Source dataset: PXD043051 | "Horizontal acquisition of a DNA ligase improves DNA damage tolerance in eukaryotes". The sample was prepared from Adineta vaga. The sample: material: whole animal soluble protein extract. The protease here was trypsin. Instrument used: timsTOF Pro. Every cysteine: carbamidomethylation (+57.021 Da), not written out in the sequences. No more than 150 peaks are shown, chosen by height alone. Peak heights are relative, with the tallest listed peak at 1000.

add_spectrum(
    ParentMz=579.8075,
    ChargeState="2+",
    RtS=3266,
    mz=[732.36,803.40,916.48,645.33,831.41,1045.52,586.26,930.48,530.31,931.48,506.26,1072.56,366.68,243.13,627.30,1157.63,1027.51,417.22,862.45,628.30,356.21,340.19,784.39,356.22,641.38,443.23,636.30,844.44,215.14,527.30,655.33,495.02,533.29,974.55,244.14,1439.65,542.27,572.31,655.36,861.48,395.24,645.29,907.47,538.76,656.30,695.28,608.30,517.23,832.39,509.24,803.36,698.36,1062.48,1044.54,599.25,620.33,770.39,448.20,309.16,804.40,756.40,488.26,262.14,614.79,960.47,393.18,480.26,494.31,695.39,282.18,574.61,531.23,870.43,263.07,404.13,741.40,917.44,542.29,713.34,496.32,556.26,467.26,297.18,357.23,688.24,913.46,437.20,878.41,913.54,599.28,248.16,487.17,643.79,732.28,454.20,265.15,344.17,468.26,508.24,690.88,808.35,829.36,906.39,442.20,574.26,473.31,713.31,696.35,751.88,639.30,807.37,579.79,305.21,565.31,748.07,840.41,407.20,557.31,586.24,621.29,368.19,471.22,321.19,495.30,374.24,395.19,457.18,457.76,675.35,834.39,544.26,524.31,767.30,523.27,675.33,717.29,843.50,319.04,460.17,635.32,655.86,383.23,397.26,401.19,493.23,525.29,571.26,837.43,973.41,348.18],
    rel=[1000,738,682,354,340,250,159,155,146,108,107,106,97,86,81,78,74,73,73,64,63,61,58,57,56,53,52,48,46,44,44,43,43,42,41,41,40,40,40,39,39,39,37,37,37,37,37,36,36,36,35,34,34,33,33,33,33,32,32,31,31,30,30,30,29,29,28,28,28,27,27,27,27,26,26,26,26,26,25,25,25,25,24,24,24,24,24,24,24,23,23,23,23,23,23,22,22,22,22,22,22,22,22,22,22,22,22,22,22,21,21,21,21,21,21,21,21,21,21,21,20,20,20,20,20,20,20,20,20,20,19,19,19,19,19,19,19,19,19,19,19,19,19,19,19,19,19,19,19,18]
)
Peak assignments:
y2 +DK 262.14
y3 +M 393.18
y4 +L 506.26
y6 +PE 732.36
y6²⁺ 366.68
y7 +A 803.40
y8 +L 916.48
y9 +E 1045.52
y9²⁺ 523.27
b2 +IE 243.13
b3 +L 356.22
b5 +AP 524.31
y5-H2O²⁺ 309.16
y9-H2O 1027.51
a2 215.14
int. LAP 282.18
int. PEL 340.19
y7 isotope 804.40
Candidate sequences:
  IELAPELMDK: 99%
Modified residues: none
Calculated mass: 1157.6002 Da
Precursor mass error: +0.2 ppm
Cleavages seen: 8 of 9
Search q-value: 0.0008
From protein: Hydroxymethylglutaryl-CoA synthase (EDS130_LOCUS23672, A0A816AWW6)
Location: 416-425